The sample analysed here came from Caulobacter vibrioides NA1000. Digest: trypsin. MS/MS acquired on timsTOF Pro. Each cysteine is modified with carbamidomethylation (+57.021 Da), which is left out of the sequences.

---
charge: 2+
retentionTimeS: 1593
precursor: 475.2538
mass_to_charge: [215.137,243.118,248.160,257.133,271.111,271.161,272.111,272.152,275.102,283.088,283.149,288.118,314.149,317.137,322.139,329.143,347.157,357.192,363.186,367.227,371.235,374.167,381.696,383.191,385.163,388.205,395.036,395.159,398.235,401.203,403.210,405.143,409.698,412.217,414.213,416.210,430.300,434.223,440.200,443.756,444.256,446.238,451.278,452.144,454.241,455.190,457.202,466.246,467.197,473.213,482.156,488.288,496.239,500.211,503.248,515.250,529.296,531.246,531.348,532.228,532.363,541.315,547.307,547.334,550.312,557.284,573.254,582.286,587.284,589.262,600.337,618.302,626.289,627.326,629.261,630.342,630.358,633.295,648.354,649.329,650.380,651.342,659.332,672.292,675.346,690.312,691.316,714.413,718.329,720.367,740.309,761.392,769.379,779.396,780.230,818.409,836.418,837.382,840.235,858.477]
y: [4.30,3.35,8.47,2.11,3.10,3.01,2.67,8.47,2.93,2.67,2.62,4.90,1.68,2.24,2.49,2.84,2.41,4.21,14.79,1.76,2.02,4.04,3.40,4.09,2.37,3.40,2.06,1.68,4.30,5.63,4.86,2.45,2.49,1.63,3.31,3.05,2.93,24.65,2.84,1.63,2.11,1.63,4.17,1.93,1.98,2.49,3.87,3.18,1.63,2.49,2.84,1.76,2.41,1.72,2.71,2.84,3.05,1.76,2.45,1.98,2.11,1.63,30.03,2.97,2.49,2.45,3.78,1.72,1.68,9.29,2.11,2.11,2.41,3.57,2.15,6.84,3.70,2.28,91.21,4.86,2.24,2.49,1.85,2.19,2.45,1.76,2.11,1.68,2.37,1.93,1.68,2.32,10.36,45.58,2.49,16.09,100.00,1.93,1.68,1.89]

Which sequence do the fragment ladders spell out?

For precursor m/z 475.2538 and charge 2+: neutral mass 948.493 Da.

y ladder from the C-terminus, baseline water + proton = 19.018:
y2 248.160: +229.142 = a gap that could be K + T
y3 363.186: +115.026 = D
y4 434.223: +71.037 = A
y5 547.307: +113.084 = L/I
y6 648.354: +101.047 = T
y7 779.396: +131.042 = M
y8 836.418: +57.022 = G
Whole peptide (MH+) minus the last y ion: 113.08 = L/I

So far the sequence reads LGMTLAD{229.142}, with masses in place of the unread parts. L stands for leucine or isoleucine, which have the same mass.

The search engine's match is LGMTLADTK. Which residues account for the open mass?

- TK: calculated 229.143, observed 229.142
Total: 948.495 Da calculated, 948.493 Da from the precursor.

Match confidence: 99%
What each peak is: 215.14: int TL; 248.16: y(2); 288.12: int ADT; 363.19: y(3); 401.20: int TLAD; 416.21: y(4)-H2O; 434.22: y(4); 466.25: precursor-H2O++; 529.30: y(5)-H2O; 547.31: y(5); 630.34: y(6)-H2O; 648.35: y(6); 761.39: y(7)-H2O; 779.40: y(7); 818.41: y(8)-H2O; 836.42: y(8)